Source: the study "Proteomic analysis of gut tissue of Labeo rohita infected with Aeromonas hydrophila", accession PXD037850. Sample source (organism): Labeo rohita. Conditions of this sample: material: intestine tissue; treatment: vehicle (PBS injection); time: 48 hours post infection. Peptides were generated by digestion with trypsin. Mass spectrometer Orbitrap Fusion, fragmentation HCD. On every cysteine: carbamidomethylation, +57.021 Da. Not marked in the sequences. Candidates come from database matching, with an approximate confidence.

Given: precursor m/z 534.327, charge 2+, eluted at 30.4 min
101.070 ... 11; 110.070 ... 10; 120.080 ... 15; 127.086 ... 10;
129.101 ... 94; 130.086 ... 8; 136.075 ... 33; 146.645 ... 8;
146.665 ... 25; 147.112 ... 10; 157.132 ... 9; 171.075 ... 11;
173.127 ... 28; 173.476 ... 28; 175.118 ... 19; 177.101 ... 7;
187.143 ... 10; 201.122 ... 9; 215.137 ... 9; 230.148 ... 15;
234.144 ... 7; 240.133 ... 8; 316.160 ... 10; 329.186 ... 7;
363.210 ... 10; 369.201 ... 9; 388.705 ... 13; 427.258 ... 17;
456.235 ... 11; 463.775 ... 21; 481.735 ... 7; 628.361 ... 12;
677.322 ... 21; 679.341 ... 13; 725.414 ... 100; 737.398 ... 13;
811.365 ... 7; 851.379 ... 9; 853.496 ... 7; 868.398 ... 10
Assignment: LTKPPSPLSK 0.99
Elemental formula: C49H86N12O14; Intensity explained: 41%; Cleavages seen: 5 of 9; Species: Labeo rohita; Order taken from the database: L1-T2, P5-L8
Fragment annotation:
mz,ion
129.10,y1-H2O
130.09,y1-NH3
147.11,y1
187.14,a2
215.14,b2
234.14,y2
363.21,y7++
427.26,y8++
628.36,y6
725.41,y7